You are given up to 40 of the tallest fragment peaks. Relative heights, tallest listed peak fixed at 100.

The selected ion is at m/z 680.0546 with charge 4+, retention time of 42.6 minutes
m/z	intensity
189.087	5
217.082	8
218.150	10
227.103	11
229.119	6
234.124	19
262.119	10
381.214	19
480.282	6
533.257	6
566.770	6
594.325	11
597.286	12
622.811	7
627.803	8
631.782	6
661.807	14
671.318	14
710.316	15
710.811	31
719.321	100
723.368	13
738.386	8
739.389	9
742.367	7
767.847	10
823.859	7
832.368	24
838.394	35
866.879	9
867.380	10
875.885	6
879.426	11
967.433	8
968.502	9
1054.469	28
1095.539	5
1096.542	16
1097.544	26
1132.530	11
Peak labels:
y2 218.15
y3 381.21
y4 480.28
y5 594.33
y6 723.37
y7 838.39
y8 967.43
y9 1054.47
b6 742.37
b7 879.43
b8(2+) 533.26
b9(2+) 597.29
b10(2+) 661.81
b11(2+) 719.32
b12(2+) 767.85
b13(2+) 832.37
b14(2+) 875.89
y11-H2O(2+) 631.78
b11-H2O(2+) 710.32
b11-NH3(2+) 710.81
b13-NH3(2+) 823.86
b14-H2O(2+) 866.88
internal ES-CO 189.09
internal ES 217.08
internal PE 227.10
b14-H2O(2+) isotope 867.38
Sequence: QRQPTMHWQEDPESEDENVYAK
Estimated probability: 99%
Not ruled out: none close
Formula: C115H169N33O42S
Intensity explained: 73%
Precursor neutral mass: 2716.189 Da

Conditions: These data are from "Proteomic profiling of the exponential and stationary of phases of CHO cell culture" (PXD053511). The sample comes from Cricetulus griseus. Experimental condition: strain: CHO-K1GS (non-antibody producing); material: cell pellet; medium: CD FortiCHO with 4 mM L-glutamine; treatment: cycloheximide before harvest; dose: 100 µg/ml for 5 min; time: 96 h (exponential phase). Digested with trypsin. How were the spectra acquired? On Orbitrap Eclipse, using HCD.